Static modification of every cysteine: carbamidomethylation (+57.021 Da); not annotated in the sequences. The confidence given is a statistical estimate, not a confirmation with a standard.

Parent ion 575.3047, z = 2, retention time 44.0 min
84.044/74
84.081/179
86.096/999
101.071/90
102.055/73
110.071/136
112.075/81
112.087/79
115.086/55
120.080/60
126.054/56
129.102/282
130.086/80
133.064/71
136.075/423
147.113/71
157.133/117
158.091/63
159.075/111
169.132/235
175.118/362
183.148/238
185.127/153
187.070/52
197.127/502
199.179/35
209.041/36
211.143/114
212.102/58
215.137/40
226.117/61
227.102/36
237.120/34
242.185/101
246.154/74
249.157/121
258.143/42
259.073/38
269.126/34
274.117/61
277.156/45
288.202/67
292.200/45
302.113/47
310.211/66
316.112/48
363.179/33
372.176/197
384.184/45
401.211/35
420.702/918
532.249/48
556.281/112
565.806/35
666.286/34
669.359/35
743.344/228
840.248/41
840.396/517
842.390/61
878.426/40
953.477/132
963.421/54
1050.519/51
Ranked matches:
  VPLPPNMPER - near certain
Mods: none
Chemical formula: C51H84N14O14S
Error: -5.5 ppm
Matched intensity: 60%
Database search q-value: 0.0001
Protein: 2-dehydropantoate 2-reductase (NITMOv2_2466, A0A0K2GDD7)
Protein positions: 232-241
Species: Nitrospira moscoviensis
Observed mass: 1148.595 Da
Labelled peaks:
  86.096 L/I immonium
  420.702 y7++
  840.396 y7+
  197.127 b2+
  175.118 y1+
  183.148 PL-CO internal
  169.132 a2+
  743.344 y6+
  372.176 y6++
  953.477 y8+
  211.143 PL internal
  112.087 R-NH3 immonium
  84.044 E-H2O immonium
  102.055 E immonium
  310.211 b3+
  158.091 y1-NH3+
  212.102 PN internal
  532.249 y4+
  292.200 b3-H2O+
  384.184 y3-NH3+
  227.102 PE internal
  401.211 y3+
  666.286 PPNMPE internal

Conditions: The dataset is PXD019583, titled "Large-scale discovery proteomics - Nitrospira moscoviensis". The analysed material came from Nitrospira moscoviensis. Sample details: run type: fraction series; strain: M-1; genome: NZ_CP011801.1; material: cells; medium: NOB mineral salts medium with nitrite; setting: membrane bioreactor, steady state; extract: soluble protein fraction, high pH reversed-phase fractionated; fraction: high pH fraction 4. Peptides were produced with trypsin as the protease. The measurements were made on Q Exactive.